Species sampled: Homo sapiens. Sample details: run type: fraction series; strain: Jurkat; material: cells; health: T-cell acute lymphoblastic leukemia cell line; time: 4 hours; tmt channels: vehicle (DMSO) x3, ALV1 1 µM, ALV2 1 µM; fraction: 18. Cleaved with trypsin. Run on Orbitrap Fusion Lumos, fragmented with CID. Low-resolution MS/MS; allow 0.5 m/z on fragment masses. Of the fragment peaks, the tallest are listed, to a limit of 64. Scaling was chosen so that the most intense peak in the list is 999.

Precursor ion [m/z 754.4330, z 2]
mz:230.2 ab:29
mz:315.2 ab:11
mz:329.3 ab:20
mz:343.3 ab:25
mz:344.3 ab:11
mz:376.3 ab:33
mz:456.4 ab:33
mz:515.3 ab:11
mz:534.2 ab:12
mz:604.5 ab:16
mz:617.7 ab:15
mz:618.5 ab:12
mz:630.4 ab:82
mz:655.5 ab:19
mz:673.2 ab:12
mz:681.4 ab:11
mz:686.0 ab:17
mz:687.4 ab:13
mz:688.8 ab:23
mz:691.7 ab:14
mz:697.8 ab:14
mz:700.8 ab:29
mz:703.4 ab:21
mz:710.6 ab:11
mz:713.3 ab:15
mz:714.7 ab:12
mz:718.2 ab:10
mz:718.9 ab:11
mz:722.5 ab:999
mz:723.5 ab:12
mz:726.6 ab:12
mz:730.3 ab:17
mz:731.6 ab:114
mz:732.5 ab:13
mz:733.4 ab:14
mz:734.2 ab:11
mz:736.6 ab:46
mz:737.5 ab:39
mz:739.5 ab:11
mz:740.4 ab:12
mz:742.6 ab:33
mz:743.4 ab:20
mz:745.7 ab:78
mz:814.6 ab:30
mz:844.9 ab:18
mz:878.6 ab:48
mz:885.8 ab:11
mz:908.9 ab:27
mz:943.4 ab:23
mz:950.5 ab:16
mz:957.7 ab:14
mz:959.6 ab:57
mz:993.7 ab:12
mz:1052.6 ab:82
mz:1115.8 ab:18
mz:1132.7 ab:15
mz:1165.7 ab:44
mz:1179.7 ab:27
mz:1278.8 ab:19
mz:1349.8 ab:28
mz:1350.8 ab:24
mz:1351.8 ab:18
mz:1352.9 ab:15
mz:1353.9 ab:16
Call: [TMT6plex]-VWDM[Oxidation]LLEK[TMT6plex]
Confidence: 90%
Next best: none close
Chemical formula: C64[13C]8H116N12[15N]2O18S
Theoretical neutral mass: 1506.8522 Da
Protein match: Kinetochore-associated protein 1 (KNTC1, P50748)
Neutral mass: 1506.851 Da
Labelled peaks: 329.3 is b(1); 376.3 is y(1); 630.4 is b(3); 731.6 is y(4); 732.5 is y(4) M+1; 745.7 is precursor-H2O^2+; 878.6 is y(5); 1179.7 is y(7)